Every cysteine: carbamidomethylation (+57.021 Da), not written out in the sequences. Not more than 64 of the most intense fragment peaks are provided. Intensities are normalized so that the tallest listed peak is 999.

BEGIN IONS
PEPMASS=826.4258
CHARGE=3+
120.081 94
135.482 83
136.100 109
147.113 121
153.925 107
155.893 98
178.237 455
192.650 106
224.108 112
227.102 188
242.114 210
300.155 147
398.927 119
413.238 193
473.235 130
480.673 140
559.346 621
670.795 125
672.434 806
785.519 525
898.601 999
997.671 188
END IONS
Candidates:
1. ASTAQDDATGDGTTSTVLLIGELLK	good
Mods: none; Calculated monoisotopic mass: 2476.2544 Da; Precursor mass error: +0.5 ppm; Cleavages seen: 6 of 24; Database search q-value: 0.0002; Order taken from the database: A1-T16, G21-L24
Identified fragments: 898.601 -> y8, 672.434 -> y6, 559.346 -> y5, 785.519 -> y7, 242.114 -> b3-H2O, 997.671 -> y9, 300.155 -> IGE internal, 147.113 -> y1

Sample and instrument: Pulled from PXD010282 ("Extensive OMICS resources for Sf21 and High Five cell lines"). The study covers Spodoptera frugiperda and Trichoplusia ni. Proteins were cut into peptides with trypsin. Where isotope peaks gave a fragment's charge, it was converted to its singly charged m/z.